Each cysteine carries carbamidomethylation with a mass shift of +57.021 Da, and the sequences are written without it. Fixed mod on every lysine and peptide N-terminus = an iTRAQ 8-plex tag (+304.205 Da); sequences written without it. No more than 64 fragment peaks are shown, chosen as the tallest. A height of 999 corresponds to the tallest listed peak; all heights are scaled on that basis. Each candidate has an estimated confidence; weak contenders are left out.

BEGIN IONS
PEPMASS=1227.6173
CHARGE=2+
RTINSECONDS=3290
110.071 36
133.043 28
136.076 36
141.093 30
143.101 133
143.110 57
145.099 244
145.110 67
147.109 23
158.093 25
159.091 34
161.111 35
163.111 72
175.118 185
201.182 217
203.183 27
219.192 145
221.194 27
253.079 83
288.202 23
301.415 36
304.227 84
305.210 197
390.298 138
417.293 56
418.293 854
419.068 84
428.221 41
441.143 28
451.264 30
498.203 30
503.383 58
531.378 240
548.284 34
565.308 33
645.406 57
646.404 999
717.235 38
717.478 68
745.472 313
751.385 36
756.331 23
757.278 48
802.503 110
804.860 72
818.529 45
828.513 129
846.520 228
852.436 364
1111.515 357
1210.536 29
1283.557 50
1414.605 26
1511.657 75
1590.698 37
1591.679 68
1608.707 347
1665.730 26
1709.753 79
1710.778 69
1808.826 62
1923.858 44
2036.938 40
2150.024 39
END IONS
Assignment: LLDVTPPM(+15.99)GDGADTWNYLR (90%)
PTMs: oxidation on M8
Molecular formula: C102[13C]7H168N27[15N]O34S
Theoretical neutral mass: 2453.2204 Da
Precursor error: -0.1 ppm
Share of listed intensity explained: 68%
Bonds covered: 14 of 18
Protein's organism: Penaeus vannamei
Neutral mass: 2453.220 Da
Order taken from the database: M8-G9, D10-D13
Peak identities: 136.076 is Y immonium, 158.093 is y1-NH3, 159.091 is W immonium, 175.118 is y1, 288.202 is y2, 305.210 is tag ion, 390.298 is a1, 418.293 is b1, 451.264 is y3, 503.383 is a2, 531.378 is b2, 548.284 is y4-NH3, 565.308 is y4, 646.404 is b3, 717.478 is a4, 745.472 is b4, 751.385 is y5, 756.331 is y13(2+), 804.860 is y14(2+), 818.529 is a5, 828.513 is b5-H2O, 846.520 is b5, 852.436 is y6, 1210.536 is y10, 1414.605 is y12, 1511.657 is y13, 1590.698 is y14-H2O, 1591.679 is y14-NH3, 1608.707 is y14, 1709.753 is y15, 1808.826 is y16, 1923.858 is y17, 2036.938 is y18, 2150.024 is b17-NH3

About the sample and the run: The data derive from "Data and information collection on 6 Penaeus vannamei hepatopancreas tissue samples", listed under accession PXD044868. The sample is from Penaeus vannamei. Recorded for this sample: material: hepatopancreas; treatment: white spot syndrome virus infection; time: 12 h post infection. The peptides result from digestion with trypsin. MS instrument: Q Exactive HF.